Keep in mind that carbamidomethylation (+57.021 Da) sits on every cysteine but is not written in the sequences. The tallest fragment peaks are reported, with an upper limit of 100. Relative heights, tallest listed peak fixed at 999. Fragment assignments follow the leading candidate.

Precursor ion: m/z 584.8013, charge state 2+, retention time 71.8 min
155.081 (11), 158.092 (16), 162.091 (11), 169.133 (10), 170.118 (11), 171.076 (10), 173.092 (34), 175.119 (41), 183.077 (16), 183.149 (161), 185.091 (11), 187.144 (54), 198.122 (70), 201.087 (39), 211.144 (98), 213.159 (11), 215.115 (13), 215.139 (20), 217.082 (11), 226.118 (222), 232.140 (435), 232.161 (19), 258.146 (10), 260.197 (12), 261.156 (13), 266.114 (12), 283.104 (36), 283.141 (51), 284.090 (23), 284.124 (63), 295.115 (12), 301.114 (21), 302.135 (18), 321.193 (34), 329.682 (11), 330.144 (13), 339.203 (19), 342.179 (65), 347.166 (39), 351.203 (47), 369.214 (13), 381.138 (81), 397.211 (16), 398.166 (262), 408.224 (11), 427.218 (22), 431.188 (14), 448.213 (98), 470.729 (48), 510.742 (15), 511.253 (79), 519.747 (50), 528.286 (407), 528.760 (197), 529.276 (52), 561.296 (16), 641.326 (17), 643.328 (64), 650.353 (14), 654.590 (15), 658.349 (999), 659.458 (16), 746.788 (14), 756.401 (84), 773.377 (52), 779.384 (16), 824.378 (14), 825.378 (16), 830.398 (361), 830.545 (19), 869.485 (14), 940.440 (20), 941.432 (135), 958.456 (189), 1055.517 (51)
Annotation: 175.119 y1; 232.140 y2; 347.166 y3; 448.213 y4; 561.296 y5; 658.349 y6; 329.682 y6++; 773.377 y7; 830.398 y8; 958.456 y9; 1055.517 y10; 211.144 b2; 339.203 b3; 511.253 b5; 158.092 y1-NH3; 215.115 y2-NH3; 330.144 y3-NH3; 431.188 y4-NH3; 641.326 y6-NH3; 940.440 y9-H2O; 941.432 y9-NH3; 470.729 y9-H2O++; 519.747 y10-NH3++; 321.193 b3-H2O; 183.149 a2; 187.144 int. IT-CO; 198.122 int. PQ-CO; 215.139 int. IT; 217.082 int. TD; 226.118 int. PQ; 283.141 int. PQG; 301.114 int. QGD; 398.166 int. PQGD; 427.218 int. DPIT
Best candidate: LPQGDPITDGR
Certainty: high
Other contenders: none found
Calculated monoisotopic mass: 1167.5884 Da | Intensity explained: 70% | Backbone bonds with an ion: 10 of 10 | Observed mass: 1167.588 Da | Order taken from the database: none

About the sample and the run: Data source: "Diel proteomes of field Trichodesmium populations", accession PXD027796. Sample conditions: organism: Trichodesmium; material: colonies of mixed morphology; setting: open ocean surface, subtropical Atlantic; extract: SDS protein extract, tryptic digest. For digestion, trypsin was used. Note that the instrument was Q Exactive HF.